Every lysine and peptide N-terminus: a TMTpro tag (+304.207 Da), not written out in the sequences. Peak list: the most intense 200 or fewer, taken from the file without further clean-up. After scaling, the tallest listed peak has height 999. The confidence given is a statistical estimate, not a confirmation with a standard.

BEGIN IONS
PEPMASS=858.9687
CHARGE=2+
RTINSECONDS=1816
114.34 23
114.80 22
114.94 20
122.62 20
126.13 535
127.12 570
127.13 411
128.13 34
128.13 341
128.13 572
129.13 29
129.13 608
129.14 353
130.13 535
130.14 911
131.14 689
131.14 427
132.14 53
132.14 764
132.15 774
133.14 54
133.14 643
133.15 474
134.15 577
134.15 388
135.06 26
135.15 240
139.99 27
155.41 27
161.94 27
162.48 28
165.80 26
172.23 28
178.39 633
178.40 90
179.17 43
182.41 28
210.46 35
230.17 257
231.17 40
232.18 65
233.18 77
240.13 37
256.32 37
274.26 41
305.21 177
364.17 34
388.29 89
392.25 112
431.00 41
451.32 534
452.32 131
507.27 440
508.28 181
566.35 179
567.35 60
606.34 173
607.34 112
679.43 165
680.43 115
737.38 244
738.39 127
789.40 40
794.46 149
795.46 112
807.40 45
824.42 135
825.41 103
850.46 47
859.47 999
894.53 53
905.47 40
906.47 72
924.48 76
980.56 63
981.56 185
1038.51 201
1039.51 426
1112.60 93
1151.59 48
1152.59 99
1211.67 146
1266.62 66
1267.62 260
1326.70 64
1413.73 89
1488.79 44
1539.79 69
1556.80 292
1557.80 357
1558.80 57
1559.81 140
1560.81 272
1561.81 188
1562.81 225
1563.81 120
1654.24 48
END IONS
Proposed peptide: SDVMSVDIDK
Estimated probability: 99%
Theoretical neutral mass: 1715.9261 Da
Error: -1.9 ppm
From protein: Small ribosomal subunit protein RACK1 (ASC1, P38011)
Location: 108-117
Organism: Saccharomyces cerevisiae
Measured neutral mass: 1715.923 Da
Peak annotations:
y1	451.32
y2	566.35
y3	679.43
y4	794.46
y6	980.56
b1	392.25
b2	507.27
b3	606.34
b4	737.38
b5	824.42
b7	1038.51
b8	1151.59
b9	1266.62
b6-H2O	905.47
p-NH3++	850.46
tag ion	305.21
reporter	126.13
reporter	127.12
reporter	127.13
reporter	128.13
reporter	128.13
reporter	128.13
reporter	129.13
reporter	129.13
reporter	129.14
reporter	130.13
reporter	130.14
reporter	131.14
reporter	131.14
reporter	132.14
reporter	132.14
reporter	132.15
reporter	133.14
reporter	133.14
reporter	133.15
reporter	134.15
reporter	134.15
reporter	135.15
y1 M+1	452.32
b2 M+1	508.28
y2 M+1	567.35
b3 M+1	607.34
y3 M+1	680.43
b4 M+1	738.39
y4 M+1	795.46
b5 M+1	825.41

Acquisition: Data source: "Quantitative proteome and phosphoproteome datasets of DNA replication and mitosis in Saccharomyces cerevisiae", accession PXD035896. The biological material was derived from Saccharomyces cerevisiae. Cells harvested by centrifugation, rinsed with 20% TCA, digested, TMT-labelled and multiplexed; proteome and phosphopeptide-enriched fractions analysed on Orbitrap Fusion Lumos and Orbitrap Eclipse. The sample: strain: W303; material: cells; genotype: wild type; medium: YEPD (yeast extract, peptone, glucose); method: TMT isobaric labelling. The sample was digested using trypsin. Spectra were acquired by HCD fragmentation.